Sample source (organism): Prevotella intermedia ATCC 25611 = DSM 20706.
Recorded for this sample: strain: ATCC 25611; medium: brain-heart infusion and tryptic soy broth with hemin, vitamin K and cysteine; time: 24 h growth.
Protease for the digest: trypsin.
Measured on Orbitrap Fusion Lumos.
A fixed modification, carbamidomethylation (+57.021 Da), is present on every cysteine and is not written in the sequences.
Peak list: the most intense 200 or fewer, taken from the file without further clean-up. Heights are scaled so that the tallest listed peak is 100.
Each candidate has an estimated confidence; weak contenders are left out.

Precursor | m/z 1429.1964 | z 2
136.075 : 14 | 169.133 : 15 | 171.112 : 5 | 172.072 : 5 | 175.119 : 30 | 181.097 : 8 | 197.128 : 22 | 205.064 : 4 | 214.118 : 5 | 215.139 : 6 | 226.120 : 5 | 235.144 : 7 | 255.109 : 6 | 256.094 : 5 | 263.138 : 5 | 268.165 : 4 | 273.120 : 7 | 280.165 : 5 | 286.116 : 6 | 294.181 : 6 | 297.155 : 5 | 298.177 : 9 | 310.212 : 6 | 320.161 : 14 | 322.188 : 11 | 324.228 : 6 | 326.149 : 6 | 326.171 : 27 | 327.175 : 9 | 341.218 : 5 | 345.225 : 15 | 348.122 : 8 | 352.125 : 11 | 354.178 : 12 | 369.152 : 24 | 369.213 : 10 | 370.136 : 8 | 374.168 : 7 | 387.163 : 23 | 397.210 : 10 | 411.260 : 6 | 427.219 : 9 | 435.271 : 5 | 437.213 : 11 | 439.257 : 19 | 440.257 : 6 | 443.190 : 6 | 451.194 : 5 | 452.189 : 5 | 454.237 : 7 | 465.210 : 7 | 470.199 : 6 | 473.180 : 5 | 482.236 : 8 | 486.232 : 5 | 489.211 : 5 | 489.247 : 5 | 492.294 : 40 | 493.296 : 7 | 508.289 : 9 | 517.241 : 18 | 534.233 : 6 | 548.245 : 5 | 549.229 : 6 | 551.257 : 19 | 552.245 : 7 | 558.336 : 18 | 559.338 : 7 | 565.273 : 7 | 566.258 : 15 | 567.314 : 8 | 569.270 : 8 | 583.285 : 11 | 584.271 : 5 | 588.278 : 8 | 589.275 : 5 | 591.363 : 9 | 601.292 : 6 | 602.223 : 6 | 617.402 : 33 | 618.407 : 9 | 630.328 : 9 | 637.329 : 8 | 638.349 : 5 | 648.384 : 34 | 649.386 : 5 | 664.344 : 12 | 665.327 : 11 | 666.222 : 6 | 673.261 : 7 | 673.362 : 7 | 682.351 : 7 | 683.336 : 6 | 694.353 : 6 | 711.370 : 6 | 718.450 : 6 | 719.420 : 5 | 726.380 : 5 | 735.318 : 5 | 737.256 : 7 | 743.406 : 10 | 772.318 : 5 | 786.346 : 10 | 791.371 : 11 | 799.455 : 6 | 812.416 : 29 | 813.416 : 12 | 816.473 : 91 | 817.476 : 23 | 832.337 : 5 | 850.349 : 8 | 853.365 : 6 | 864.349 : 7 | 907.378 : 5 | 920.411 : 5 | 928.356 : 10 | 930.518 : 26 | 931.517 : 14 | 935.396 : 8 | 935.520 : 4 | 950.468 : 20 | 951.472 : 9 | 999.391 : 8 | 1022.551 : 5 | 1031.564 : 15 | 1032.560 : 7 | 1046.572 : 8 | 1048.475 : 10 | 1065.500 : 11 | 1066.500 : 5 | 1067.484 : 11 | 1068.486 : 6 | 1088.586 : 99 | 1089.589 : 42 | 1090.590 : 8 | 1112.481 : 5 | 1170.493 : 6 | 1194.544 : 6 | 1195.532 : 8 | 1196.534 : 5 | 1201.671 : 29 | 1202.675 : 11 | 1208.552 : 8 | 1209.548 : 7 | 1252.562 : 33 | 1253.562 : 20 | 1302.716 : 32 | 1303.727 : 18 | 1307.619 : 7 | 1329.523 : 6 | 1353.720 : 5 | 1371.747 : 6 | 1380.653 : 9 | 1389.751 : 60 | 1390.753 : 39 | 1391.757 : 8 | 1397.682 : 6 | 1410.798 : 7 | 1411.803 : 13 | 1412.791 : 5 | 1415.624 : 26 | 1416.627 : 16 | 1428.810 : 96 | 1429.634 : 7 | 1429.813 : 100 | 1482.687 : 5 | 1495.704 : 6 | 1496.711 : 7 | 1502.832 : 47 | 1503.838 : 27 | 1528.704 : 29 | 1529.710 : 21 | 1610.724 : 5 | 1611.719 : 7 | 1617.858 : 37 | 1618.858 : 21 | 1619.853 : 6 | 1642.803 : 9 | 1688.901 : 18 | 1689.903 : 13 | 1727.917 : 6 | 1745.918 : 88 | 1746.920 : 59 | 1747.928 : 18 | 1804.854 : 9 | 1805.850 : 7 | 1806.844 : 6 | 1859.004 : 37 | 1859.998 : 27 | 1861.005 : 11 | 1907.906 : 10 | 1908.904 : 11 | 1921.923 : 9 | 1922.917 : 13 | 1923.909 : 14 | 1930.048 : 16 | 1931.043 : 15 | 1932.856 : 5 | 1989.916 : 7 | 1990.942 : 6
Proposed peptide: NGNTITVPAGQYILYGQFED[Dehydrated]GEYGIR, 0.75 or NGNTITVPAGQYILYGQFEDGE[Dehydrated]YGIR, 0.05
Precursor neutral mass: 2856.378 Da
Identified fragments, assuming the first: 136.08 (Imm-Y), 172.07 (b2), 175.12 (y1), 286.12 (b3), 345.23 (y3), 369.15 (b4-H2O), 370.14 (b4-NH3), 387.16 (b4), 482.24 (b5-H2O), 508.29 (y4), 583.29 (b6-H2O), 584.27 (b6-NH3), 601.29 (b6), 637.33 (y5), 682.35 (b7-H2O), 683.34 (b7-NH3), 694.35 (y6), 791.37 (y7), 920.41 (y8), 1067.48 (y9), 1068.49 (y9 M+1), 1195.53 (y10), 1196.53 (y10 M+1), 1252.56 (y11), 1253.56 (y11 M+1), 1415.62 (y12), 1416.63 (y12 M+1), 1528.70 (y13), 1529.71 (y13 M+1), 1804.85 (y15), 1805.85 (y15 M+1), 1806.84 (y15 M+2), 1989.92 (y17)